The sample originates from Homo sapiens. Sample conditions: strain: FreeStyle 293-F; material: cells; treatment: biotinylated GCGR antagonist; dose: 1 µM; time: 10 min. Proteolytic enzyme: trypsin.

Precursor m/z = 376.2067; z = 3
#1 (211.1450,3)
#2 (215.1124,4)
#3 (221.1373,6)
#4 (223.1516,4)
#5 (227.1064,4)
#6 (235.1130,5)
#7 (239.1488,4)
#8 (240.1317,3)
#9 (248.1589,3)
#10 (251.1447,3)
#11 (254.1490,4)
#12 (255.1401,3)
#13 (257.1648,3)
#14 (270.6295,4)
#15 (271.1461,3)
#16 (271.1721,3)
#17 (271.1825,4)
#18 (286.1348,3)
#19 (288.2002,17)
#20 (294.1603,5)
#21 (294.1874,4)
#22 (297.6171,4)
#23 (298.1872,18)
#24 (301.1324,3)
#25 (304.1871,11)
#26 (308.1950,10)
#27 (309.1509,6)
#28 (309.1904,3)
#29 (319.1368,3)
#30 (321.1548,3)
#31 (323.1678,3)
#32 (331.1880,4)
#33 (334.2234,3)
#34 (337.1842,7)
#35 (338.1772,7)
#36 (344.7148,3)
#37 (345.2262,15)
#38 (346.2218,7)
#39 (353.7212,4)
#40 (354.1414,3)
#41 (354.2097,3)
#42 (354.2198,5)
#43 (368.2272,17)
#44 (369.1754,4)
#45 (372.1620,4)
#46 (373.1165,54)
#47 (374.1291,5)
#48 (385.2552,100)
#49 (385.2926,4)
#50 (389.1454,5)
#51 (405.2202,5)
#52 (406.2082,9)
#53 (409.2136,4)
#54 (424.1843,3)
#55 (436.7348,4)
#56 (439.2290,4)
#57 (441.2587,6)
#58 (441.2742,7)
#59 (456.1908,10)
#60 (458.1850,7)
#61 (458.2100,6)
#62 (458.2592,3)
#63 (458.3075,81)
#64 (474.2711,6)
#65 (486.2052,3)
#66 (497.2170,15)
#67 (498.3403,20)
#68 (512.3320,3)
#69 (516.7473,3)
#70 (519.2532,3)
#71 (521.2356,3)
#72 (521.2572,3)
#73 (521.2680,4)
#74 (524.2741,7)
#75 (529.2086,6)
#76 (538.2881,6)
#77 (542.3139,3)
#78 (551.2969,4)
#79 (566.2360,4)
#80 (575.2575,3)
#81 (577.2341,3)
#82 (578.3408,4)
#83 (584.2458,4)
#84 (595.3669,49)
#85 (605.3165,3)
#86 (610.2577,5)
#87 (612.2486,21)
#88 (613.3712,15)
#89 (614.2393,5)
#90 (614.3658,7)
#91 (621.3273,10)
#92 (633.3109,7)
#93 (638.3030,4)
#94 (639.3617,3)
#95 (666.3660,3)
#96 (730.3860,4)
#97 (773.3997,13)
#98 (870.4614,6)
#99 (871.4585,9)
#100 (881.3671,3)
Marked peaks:
- y(2)+, 288.2002
- y(3)+, 385.2552
- y(4)+, 498.3403
- y(5)+, 613.3712
- y(6)+, 773.3997
- y(7)+, 870.4614
- b(2)+, 257.1648
- b(3)+, 354.2097
- y(2)-NH3+, 271.1721
- y(3)-NH3+, 368.2272
- y(5)-H2O+, 595.3669
- y(5)-H2O++, 298.1872
- b(2)-H2O+, 239.1488
- b(2)-NH3+, 240.1317
- b(3)-NH3+, 337.1842
- b(4)-NH3+, 497.2170
- b(5)-NH3+, 612.2486
- internal-PC[+57.0215]D, 373.1165
- internal-PC[+57.0215]DL, 486.2052
Leading candidate: QKPC[+57.0215]DLPLR
Confidence: 99%
Could also be: none found
Mods: carbamidomethylation on C4
Molecular formula: C48H83N15O14S
Mass error: +1.6 ppm
Intensity explained: 45%
Backbone bonds with an ion: 6 of 8
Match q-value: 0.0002
Protein's organism: Homo sapiens
Neutral mass: 1125.598 Da
Order taken from the database: Q1-K2, L8-R9